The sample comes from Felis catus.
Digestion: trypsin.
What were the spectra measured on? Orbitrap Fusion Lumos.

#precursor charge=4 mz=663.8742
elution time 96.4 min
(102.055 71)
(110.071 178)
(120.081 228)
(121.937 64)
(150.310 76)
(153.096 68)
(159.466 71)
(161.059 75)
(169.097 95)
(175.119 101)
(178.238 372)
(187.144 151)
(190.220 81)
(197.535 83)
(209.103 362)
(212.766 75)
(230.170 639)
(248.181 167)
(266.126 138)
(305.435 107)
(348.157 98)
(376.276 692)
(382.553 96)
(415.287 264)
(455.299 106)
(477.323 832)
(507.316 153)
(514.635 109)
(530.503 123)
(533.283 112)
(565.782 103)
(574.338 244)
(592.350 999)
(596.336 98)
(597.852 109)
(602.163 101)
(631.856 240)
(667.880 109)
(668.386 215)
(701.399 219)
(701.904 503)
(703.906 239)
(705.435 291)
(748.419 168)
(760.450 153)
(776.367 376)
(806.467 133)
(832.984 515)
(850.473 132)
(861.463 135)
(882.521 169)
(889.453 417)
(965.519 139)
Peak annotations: y1 +K[+229.1629] (376.276), y2 +T (477.323), y3 +D (592.350), y4 +I (705.435), y11 2+ (832.984), y12 2+ +V (882.521), b2 +AH (209.103), b3 +G (266.126), b6 +PGL (533.283), b9 +EGG (776.367), b10 +L (889.453), b13 2+ +VGK[+229.1629] (701.904), b16 2+ +PAE (850.473), y3-H2O (574.338), b18-H2O 2+ (965.519), a10 (861.463), int. PA (169.097), int. AEF (348.157), int. GK[+229.1629] (415.287), immonium E (102.055), immonium H (110.071), immonium F (120.081), whole tag (230.170)
ID: AHGPGLEGGLVGK[+229.1629]PAEFTIDTK[+229.1629] [99%]
Molecular formula: C114[13C]8H196N28[15N]2O35 | Calculated monoisotopic mass: 2651.4688 Da | Error: -0.4 ppm | Explained intensity: 66% | Bond coverage: 12 of 21 | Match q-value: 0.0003 | Protein match: Calponin-homology (CH) domain-containing protein (FLNB, A0ABI7YC43) | Location: 1045-1066 | Species: Felis catus | Residues the ladder does not order: A1-H2, P4-L6, E7-G9, G12-K13, P14-E16, F17-T18